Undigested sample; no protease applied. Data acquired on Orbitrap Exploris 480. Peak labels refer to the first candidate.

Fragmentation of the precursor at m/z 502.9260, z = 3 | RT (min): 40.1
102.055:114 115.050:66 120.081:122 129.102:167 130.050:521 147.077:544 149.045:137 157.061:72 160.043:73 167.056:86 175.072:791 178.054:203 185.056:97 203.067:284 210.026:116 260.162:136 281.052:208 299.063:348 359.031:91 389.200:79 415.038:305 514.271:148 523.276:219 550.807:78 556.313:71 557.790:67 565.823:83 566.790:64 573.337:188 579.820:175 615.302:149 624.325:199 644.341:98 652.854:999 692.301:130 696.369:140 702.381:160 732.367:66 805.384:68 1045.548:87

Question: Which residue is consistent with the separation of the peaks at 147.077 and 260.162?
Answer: Delta = 113.085; match: leucine or isoleucine (L/I) (residue mass 113.084).

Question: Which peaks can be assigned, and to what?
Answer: 147.077 is y(1), 260.162 is y(2), 573.337 is y(5), 702.381 is y(6), 550.807 is y(9)++, 652.854 is y(11)++, 696.369 is y(12)++, 203.067 is b(2), 692.301 is b(6), 805.384 is b(7), 130.050 is y(1)-NH3, 556.313 is y(5)-NH3, 644.341 is y(11)-NH3++, 185.056 is b(2)-H2O, 615.302 is b(11)-H2O++, 175.072 is a(2), 102.055 is Imm-E, 120.081 is Imm-F

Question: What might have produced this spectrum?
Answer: DSGFREIENKAIQ
Match confidence: 99%

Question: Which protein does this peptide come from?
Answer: Polymeric immunoglobulin receptor (PIGR, P01833), residues 588 to 600.

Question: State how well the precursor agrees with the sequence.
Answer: With a calculated m/z of 502.9231, the error comes to +5.8 ppm.